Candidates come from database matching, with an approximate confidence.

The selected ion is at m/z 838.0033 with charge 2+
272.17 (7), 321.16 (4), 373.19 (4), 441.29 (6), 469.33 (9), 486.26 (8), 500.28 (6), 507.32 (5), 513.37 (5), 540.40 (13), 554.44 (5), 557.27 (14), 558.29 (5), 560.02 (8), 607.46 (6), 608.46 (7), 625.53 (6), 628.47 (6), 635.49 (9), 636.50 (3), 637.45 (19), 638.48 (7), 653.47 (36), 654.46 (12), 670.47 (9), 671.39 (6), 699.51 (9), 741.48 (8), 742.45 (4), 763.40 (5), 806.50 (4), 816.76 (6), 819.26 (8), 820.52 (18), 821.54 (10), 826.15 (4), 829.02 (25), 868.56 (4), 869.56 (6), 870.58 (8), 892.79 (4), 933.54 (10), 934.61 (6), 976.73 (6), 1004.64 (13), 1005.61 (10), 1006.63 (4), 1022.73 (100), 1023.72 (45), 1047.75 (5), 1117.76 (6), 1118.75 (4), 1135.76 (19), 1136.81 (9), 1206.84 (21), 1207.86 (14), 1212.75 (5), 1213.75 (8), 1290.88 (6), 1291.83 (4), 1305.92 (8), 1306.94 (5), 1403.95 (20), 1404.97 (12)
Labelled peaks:
  272.17 y2+
  469.33 b6+
  513.37 y5+
  540.40 b7+
  625.53 a8+
  628.47 y6+
  635.49 b8-H2O+
  653.47 b8+
  654.46 b8+ 13C
  699.51 y7+
  829.02 prec-H2O++
  976.73 b11+
  1004.64 y10-H2O+
  1005.61 y10-H2O+ 13C
  1022.73 y10+
  1023.72 y10+ 13C
  1047.75 b12+
  1117.76 y11-H2O+
  1135.76 y11+
  1136.81 y11+ 13C
  1206.84 y12+
  1207.86 y12+ 13C
  1290.88 b15+
  1291.83 b15+ 13C
  1305.92 y13+
  1306.94 y13+ 13C
  1403.95 b16+
  1404.97 b16+ 13C
Best candidate: AGGALVALPLLADAGIPR
Conf.: near certain
Mods: none
Theoretical neutral mass: 1673.9828 Da
Intensity explained: 64%
Bond coverage: 9 of 17
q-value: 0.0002
Protein: NADH-quinone oxidoreductase (BAE27_00280, A0A1E7YRN7)
Species: Acidithiobacillus caldus
Order not shown by the fragments: A1-L5, P9-L11, A14-G15, P17-R18

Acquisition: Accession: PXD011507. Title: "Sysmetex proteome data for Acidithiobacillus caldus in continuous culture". Sample source (organism): Acidithiobacillus caldus. Recorded for this sample: strain: DSM 8584; genome: GCF_000175575.2; setting: axenic continuous culture, 38 °C; medium: Mackintosh basal salt medium with 5 mM potassium tetrathionate, pH 2.0. Cleaved with trypsin. Fragment spectra were generated by CID and measured on LTQ Orbitrap Elite. Fragment masses are of low resolution, good to about 0.5 m/z.